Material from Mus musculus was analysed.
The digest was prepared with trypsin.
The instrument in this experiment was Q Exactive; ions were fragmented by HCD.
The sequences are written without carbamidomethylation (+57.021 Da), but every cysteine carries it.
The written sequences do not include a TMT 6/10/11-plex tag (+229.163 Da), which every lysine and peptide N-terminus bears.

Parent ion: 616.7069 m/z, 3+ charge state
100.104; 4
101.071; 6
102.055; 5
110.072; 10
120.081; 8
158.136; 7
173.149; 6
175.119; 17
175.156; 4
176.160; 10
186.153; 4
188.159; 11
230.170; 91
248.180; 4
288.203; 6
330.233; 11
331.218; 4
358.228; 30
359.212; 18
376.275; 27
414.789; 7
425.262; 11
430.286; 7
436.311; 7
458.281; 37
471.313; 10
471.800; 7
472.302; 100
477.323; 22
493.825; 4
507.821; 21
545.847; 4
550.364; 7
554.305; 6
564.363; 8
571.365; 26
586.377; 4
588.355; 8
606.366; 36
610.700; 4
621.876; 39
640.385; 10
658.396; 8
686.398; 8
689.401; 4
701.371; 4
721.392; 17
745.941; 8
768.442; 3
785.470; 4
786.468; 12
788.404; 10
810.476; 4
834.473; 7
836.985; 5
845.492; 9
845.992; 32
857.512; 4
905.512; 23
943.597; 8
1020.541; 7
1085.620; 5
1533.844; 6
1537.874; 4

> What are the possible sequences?
QLKDAIDETK, near certain

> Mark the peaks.
376.275 y1+, 477.323 y2+, 606.366 y3+, 721.392 y4+, 834.473 y5+, 905.512 y6+, 1020.541 y7+, 689.401 y8++, 745.941 y9++, 358.228 b1+, 471.313 b2+, 414.789 b3++, 943.597 b4+, 472.302 b4++, 507.821 b5++, 564.363 b6++, 621.876 b7++, 686.398 b8++, 588.355 y3-H2O+, 330.233 a1+, 610.700 p-H2O+++, 586.377 int. LKD, 101.071 Q immonium, 102.055 E immonium, 230.170 tag ion
Another precursor seems to contribute: EVLSQGSESFEHIR (3+, m/z 616.32): 175.119 y1+, 288.203 y2+, 425.262 y3+, 458.281 b2+, 554.305 y4+, 571.365 b3+, 658.396 b4+, 701.371 y5+, 788.404 y6+